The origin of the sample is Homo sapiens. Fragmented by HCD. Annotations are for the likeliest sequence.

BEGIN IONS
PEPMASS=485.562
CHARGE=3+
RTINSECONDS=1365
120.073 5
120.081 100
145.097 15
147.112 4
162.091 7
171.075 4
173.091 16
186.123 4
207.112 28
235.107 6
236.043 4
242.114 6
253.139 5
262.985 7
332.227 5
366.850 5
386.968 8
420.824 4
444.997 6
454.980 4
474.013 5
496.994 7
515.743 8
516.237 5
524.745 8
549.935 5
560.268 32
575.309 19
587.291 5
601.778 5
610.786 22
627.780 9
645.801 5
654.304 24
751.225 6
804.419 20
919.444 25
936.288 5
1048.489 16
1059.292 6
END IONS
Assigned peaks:
y1 +K 147.112
y3 +GK 332.227
y5 +NE 575.309
y7 +TQ 804.419
y8 +D 919.444
y9 +E 1048.489
y9²⁺ 524.745
y10²⁺ +A 560.268
y11²⁺ +T 610.786
y12²⁺ +S 654.304
b2 +FS 235.107
y9-H2O²⁺ 515.743
y9-NH3²⁺ 516.237
y11-H2O²⁺ 601.778
y12-NH3²⁺ 645.801
a2 207.112
internal TA-CO 145.097
internal TA 173.091
internal GK 186.123
imm. F 120.081
Candidate: FSTAEDTQNEGKK, very strong, 99%
Modified residues: none; Chemical formula: C60H95N17O25; Theoretical neutral mass: 1453.6685 Da; Share of listed intensity explained: 77%; Measured neutral mass: 1453.664 Da